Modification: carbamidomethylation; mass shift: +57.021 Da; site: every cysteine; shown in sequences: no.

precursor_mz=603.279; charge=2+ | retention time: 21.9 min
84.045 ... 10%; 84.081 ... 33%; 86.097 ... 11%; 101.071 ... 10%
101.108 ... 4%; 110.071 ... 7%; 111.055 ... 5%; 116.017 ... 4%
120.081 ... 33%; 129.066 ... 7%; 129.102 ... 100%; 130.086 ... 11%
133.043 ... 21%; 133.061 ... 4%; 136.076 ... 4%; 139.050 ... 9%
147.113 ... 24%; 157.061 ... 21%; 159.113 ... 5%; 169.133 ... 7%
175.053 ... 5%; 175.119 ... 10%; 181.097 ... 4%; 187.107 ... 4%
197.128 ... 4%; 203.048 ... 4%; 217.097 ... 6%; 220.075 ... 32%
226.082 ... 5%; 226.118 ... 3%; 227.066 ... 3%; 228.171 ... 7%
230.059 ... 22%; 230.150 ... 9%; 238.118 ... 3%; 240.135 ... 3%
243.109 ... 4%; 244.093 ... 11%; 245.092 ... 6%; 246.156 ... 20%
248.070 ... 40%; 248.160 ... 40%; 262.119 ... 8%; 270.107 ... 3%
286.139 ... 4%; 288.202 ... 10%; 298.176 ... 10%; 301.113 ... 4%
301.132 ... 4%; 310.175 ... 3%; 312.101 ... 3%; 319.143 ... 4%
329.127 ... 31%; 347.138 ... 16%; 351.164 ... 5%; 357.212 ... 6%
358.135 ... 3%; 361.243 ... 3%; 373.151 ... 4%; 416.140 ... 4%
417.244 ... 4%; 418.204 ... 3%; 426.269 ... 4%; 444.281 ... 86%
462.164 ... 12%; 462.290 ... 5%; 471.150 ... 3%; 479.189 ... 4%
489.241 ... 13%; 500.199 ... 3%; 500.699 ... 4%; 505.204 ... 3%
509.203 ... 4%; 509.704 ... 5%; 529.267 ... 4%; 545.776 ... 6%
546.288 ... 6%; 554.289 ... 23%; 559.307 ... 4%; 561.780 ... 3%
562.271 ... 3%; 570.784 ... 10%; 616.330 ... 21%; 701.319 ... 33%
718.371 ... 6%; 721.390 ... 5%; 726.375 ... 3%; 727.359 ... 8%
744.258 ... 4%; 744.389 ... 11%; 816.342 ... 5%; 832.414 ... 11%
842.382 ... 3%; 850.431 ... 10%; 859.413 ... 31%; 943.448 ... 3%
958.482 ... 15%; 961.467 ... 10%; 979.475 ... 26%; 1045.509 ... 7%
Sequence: CSVDQGDPVTK (99%)
Elemental formula: C48H80N14O20S; Explained intensity: 60%; Cleavages seen: 9 of 10; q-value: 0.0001; Taxon: Sparus aurata; Order not fixed by the main ion series: P8-V9
Marked peaks:
  84.045 immonium Q-NH3
  84.081 immonium K-NH3
  101.071 immonium Q
  101.108 immonium K
  129.102 y1-H2O
  130.086 y1-NH3
  133.043 a1
  147.113 y1
  159.113 int SV-CO
  169.133 int PV-CO
  187.107 int SV
  197.128 int PV
  220.075 a2
  230.059 b2-H2O
  230.150 y2-H2O
  244.093 int DQ
  248.070 b2
  248.160 y2
  270.107 int GDP
  298.176 int PVT
  301.113 int DQG
  319.143 a3
  329.127 b3-H2O
  347.138 b3
  416.140 int DQGD
  426.269 y4-H2O
  444.281 y4
  462.164 b4
  559.307 y5
  616.330 y6
  726.375 y7-H2O
  727.359 y7-NH3
  744.258 b7-H2O
  744.389 y7
  842.382 y8-NH3
  859.413 y8
  958.482 y9
  1045.509 y10

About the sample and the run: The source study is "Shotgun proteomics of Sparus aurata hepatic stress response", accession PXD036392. Origin (species): Sparus aurata. The sample: material: liver; trial: net handling; time: 45 days. Proteins were cut into peptides with trypsin. Source instrument: Q Exactive.